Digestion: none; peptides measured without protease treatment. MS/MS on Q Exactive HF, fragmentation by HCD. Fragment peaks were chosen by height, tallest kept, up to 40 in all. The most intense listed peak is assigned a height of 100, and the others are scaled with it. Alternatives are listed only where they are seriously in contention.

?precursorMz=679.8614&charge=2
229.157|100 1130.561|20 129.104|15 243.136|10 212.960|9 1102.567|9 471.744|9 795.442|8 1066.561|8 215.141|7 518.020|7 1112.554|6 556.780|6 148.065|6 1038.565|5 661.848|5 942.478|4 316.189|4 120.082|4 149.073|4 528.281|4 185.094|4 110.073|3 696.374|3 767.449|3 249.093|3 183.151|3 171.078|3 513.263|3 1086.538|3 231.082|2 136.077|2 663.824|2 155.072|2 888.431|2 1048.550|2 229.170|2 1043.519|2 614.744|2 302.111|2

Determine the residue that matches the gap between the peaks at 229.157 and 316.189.
The gap comes to 87.032. The residue that fits is serine (S), residue mass 87.032.

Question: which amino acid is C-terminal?
Leucine or isoleucine [L/I].

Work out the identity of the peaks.
internal SP 185.094
a2 215.141
y2 229.157
internal M(ox)T-H2O 231.082
b2 243.136
internal M(ox)T 249.093
y3 316.189
b8²⁺ 471.744
b9-H2O²⁺ 513.263
b4 528.281
b10-H2O²⁺ 556.780
b6 696.374
a7 767.449
b7 795.442
b8 942.478
b9 1043.519
b10-CH4SO 1066.561
a10 1102.567
b10-H2O 1112.554
b10 1130.561

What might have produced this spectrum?
LEERPAVM(ox)TSPL
Certainty: 99%